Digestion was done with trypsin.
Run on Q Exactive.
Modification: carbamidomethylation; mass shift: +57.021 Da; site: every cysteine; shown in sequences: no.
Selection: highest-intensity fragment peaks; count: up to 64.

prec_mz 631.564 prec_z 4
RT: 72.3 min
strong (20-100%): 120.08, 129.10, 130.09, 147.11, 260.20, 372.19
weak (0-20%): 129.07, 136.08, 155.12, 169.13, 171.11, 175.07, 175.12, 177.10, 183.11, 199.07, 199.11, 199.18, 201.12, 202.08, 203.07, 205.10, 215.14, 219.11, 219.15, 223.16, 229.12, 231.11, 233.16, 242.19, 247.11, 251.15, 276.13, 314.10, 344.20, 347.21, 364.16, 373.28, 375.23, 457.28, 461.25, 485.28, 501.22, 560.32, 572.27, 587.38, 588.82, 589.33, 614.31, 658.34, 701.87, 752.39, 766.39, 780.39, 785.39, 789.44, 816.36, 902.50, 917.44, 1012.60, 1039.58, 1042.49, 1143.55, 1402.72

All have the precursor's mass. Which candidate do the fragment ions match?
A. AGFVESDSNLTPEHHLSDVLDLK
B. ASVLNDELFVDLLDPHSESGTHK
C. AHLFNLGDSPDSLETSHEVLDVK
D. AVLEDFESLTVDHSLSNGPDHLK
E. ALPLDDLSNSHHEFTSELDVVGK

Best fit: A

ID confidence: 99%
Labelled peaks: 147.11 = y1 | 260.20 = y2 | 375.23 = y3 | 587.38 = y5 | 789.44 = y7 | 1039.58 = y9 | 588.82 = y10^2 | 1402.72 = y12 | 701.87 = y12^2 | 752.39 = y13^2 | 129.07 = b2 | 276.13 = b3 | 129.10 = y1-H2O | 130.09 = y1-NH3 | 242.19 = y2-H2O | 171.11 = TP-CO internal | 175.07 = SD-CO internal | 177.10 = GF-CO internal | 183.11 = LS-H2O internal | 199.11 = TP internal | 201.12 = LS internal | 202.08 = SN internal | 203.07 = SD internal | 205.10 = GF internal | 215.14 = LT internal | 223.16 = HL-CO internal | 229.12 = VE internal | 251.15 = HL internal | 364.16 = PEH internal | 501.22 = PEHH internal | 614.31 = PEHHL internal | 120.08 = immonium F